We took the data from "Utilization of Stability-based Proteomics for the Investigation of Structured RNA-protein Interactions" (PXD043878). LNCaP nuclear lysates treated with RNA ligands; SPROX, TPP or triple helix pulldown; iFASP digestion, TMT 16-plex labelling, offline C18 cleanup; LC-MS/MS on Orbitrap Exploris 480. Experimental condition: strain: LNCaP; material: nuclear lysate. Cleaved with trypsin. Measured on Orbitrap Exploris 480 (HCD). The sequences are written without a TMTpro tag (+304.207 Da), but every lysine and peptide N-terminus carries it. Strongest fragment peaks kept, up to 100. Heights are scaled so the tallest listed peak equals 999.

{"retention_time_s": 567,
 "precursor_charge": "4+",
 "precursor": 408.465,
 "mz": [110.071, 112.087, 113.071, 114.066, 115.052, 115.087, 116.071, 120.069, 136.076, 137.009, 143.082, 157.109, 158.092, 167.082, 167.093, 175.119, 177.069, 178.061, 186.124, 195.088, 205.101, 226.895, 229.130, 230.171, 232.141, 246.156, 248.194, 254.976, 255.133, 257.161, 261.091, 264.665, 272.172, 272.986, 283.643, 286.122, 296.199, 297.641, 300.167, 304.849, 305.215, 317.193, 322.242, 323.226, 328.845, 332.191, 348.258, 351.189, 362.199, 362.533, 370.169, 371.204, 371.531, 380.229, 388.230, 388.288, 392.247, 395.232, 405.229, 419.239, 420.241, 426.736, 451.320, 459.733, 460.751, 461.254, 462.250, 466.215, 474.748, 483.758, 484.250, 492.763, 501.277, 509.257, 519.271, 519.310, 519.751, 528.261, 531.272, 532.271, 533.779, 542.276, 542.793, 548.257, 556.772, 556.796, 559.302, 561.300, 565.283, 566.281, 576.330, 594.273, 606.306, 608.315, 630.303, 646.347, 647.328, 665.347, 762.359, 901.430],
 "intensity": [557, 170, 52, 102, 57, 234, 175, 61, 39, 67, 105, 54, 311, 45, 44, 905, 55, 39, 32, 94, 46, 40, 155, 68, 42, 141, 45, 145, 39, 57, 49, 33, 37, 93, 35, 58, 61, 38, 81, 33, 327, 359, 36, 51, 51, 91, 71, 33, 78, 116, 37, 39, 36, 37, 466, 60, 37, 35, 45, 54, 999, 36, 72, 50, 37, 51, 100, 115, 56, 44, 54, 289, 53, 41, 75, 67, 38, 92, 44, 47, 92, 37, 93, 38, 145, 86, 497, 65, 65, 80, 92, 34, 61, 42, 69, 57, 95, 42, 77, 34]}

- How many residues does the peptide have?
  12 residues long.

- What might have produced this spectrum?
  1. DVGHRDQMAAAR	high, 99%

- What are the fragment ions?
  [(175.119, "y1"), (246.156, "y2"), (317.193, "y3"), (388.230, "y4"), (519.271, "y5"), (647.328, "y6"), (762.359, "y7"), (459.733, "y8^2+"), (528.261, "y9^2+"), (556.772, "y10^2+"), (606.306, "y11^2+"), (420.241, "b1"), (519.310, "b2"), (576.330, "b3"), (492.763, "b6^2+"), (328.845, "b6^3+"), (556.796, "b7^2+"), (371.531, "b7^3+"), (157.109, "y1-18"), (158.092, "y1-17"), (229.130, "y2-17"), (300.167, "y3-17"), (371.204, "y4-17"), (630.303, "y6-17"), (901.430, "y8-17"), (519.751, "y9-17^2+"), (548.257, "y10-17^2+"), (426.736, "b5-17^2+"), (483.758, "b6-18^2+"), (484.250, "b6-17^2+"), (392.247, "a1"), (115.087, "internal AA-28"), (143.082, "internal AA"), (167.093, "internal GH-28"), (195.088, "internal GH"), (351.189, "internal GHR"), (466.215, "internal GHRD"), (110.071, "Imm-H"), (112.087, "Imm-R-17"), (305.215, "intact tag")]

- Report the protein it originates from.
  Catenin alpha-1 (CTNNA1, P35221), residues 200 to 211.

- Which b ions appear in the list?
  b1, b2, b3, b6 and b7.